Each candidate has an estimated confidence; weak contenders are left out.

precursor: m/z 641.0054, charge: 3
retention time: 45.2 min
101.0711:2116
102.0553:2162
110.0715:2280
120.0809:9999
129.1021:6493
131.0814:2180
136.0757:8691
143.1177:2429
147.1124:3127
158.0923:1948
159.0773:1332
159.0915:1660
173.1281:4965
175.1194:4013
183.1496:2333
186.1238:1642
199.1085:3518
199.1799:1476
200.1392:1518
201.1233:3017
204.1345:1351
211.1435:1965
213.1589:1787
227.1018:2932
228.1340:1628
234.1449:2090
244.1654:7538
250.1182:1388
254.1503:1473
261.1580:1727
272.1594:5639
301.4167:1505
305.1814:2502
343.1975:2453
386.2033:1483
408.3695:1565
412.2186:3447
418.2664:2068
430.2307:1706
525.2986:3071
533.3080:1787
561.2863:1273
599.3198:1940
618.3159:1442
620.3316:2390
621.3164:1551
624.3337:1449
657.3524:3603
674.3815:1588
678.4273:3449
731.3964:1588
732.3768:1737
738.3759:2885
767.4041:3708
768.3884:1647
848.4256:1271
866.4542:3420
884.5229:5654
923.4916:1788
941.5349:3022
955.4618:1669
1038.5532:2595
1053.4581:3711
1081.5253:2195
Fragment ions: y1 at 147.1124 | y2 at 234.1449 | y3 at 305.1814 | y4 at 418.2664 | y6 at 678.4273 | y9 at 1038.5532 | b1 at 159.0773 | b2 at 272.1594 | b3 at 343.1975 | b4 at 430.2307 | b6 at 657.3524 | y1-H2O at 129.1021 | y4-NH3^2 at 201.1233 | b2-H2O at 254.1503 | b4-H2O at 412.2186 | b5-H2O at 525.2986 | a1 at 131.0814 | a2 at 244.1654 | internal ASLN at 386.2033 | Imm-E at 102.0553 | Imm-F at 120.0809
Possible identities:
1. [Carbamidomethyl]-TLASLNPESC[Carbamidomethyl]LFIIASK 0.90
Mods: carbamidomethylation on the N-terminus and carbamidomethylation on C10; Chemical formula: C85H141N21O27S; Explained intensity: 41%; Bonds covered: 11 of 16; Neutral mass: 1919.994 Da; Stretches of unproven order: L5-N6, P7-E8, S9-L11, F12-I13

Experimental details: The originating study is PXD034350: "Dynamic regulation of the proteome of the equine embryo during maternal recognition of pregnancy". This sample is of Equus caballus origin. Recorded for this sample: material: embryo (conceptus). Proteolysis was carried out with trypsin. Instrument: Q Exactive HF (fragmentation by HCD).